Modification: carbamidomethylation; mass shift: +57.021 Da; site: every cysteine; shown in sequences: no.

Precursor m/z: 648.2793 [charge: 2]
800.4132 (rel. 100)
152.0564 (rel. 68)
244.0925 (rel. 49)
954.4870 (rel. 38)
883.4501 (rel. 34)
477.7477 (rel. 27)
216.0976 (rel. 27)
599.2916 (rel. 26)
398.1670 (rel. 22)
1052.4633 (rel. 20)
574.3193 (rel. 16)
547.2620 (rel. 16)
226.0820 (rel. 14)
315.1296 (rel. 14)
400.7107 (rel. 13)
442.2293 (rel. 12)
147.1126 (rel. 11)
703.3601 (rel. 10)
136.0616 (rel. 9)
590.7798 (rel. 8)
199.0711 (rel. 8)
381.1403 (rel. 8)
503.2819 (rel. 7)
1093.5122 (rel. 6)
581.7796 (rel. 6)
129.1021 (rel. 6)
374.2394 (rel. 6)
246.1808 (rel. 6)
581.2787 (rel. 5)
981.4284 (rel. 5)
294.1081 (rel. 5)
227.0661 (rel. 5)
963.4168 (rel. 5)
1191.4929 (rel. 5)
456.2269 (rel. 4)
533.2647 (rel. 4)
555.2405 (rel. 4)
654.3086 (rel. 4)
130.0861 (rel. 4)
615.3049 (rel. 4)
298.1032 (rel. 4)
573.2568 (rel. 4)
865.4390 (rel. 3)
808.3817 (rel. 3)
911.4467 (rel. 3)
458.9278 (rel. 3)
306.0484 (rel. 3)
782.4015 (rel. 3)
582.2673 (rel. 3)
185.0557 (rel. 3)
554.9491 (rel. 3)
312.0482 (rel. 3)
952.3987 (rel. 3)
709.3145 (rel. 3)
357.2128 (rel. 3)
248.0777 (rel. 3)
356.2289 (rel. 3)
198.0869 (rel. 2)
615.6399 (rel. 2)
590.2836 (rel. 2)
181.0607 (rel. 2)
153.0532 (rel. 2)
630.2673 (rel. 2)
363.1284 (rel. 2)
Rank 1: NEAT[Phospho]PEAEQVK
Probability: 99%
Also possible: n/a
Chemical formula: C50H83N14O24P
Precursor error: -0.1 ppm
Bonds covered: 9 of 10
Precursor neutral mass: 1294.544 Da
Stretches of unproven order: N1-E2
Interpreted peaks: y1 +K (147.1126); y2 +V (246.1808); y3 +Q (374.2394); y4 +E (503.2819); y5 +A (574.3193); y6 +E (703.3601); y7 +P (800.4132); y7^2 (400.7107); y8 +T[Phospho] (981.4284); y9 +A (1052.4633); b2 +NE (244.0925); b3 +A (315.1296); y1-H2O (129.1021); y1-NH3 (130.0861); y3-H2O (356.2289); y3-NH3 (357.2128); y7-H2O (782.4015); y8-H3PO4 (883.4501); y8-H2O (963.4168); y8-H3PO4^2 (442.2293); y9-H3PO4 (954.4870); y9-H3PO4^2 (477.7477); b2-H2O (226.0820); b2-NH3 (227.0661); b3-NH3 (298.1032); b4-H3PO4 (398.1670); b9-H3PO4 (952.3987); a2 (216.0976); parent-H3PO4^2 (599.2916); internal PEAEQ (555.2405); internal PEAEQV (654.3086)

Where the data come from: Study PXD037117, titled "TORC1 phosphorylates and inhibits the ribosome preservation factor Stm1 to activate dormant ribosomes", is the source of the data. The study's record names Saccharomyces cerevisiae and Homo sapiens. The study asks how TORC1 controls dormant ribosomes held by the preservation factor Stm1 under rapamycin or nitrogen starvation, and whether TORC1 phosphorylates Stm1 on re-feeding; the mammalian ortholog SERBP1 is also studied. The data come from Orbitrap Fusion Lumos.